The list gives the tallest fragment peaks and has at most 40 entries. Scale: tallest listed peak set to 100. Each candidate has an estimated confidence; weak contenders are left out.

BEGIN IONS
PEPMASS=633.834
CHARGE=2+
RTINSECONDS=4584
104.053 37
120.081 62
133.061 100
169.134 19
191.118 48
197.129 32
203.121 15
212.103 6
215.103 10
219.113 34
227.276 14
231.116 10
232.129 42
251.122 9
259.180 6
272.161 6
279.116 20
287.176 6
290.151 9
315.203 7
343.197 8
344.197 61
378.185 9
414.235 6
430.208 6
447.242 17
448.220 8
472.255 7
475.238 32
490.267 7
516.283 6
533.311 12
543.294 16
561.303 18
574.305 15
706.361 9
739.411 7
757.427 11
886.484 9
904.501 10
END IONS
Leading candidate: AFATGLPVFMVN (prob. 99%)
Calculated mass: 1265.6478 Da; Bonds covered: 8 of 11; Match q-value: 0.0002; Residues whose order the peaks leave open: A1-F2, T4-G5, P7-V8
Peaks accounted for: 133.061 [y1], 120.081 [imm F], 344.197 [int. PVF], 191.118 [a2], 232.129 [y2], 104.053 [imm M], 219.113 [b2], 475.238 [int. PVFM], 197.129 [int. PV], 279.116 [int. FM], 169.134 [int. PV-CO], 561.303 [b6], 543.294 [b6-H2O], 574.305 [int. PVFMV], 203.121 [int. MV-CO], 533.311 [a6], 757.427 [b8], 904.501 [b9], 231.116 [int. MV], 215.103 [y2-NH3], 378.185 [int. VFM], 886.484 [b9-H2O], 290.151 [b3], 251.122 [int. FM-CO], 706.361 [y6], 448.220 [b5], 343.197 [int. ATGL], 739.411 [b8-H2O], 272.161 [int. TGL], 430.208 [b5-H2O]

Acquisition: The protein sample was treated with trypsin for digestion. Fragmentation: HCD.